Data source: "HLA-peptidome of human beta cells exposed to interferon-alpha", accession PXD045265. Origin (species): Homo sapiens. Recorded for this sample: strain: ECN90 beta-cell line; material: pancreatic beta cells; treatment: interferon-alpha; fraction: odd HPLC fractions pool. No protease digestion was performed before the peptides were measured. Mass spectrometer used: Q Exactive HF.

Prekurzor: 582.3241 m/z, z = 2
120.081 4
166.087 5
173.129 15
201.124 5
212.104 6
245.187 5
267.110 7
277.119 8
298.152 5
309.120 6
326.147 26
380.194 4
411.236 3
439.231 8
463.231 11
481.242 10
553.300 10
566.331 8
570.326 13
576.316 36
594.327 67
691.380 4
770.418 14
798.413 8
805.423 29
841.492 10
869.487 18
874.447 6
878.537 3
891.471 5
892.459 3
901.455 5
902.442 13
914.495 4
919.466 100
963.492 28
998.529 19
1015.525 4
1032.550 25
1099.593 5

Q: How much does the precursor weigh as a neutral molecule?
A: The value is 1162.634 Da, the product of (m/z − 1.00728) and 2.

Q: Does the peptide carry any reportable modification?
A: Negative.

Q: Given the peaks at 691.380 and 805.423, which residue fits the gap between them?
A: Subtraction gives 114.043, which matches the residue mass of asparagine (N) (114.043).

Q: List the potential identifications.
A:
1) HELTIPNNLI, near certain

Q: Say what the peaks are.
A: 245.187 is y2; 570.326 is y5; 267.110 is b2; 380.194 is b3; 481.242 is b4; 594.327 is b5; 691.380 is b6; 805.423 is b7; 919.466 is b8; 1032.550 is b9; 553.300 is y5-NH3; 463.231 is b4-H2O; 576.316 is b5-H2O; 901.455 is b8-H2O; 902.442 is b8-NH3; 1015.525 is b9-NH3; 566.331 is a5; 891.471 is a8; 212.104 is int. PN; 326.147 is int. PNN; 439.231 is int. IPNN
Likely also present: SIADRLNVEF (2+, m/z 582.31): 166.087 is y1; 201.124 is b2; 770.418 is b7; 869.487 is b8; 892.459 is y7; 963.492 is y8; 998.529 is b9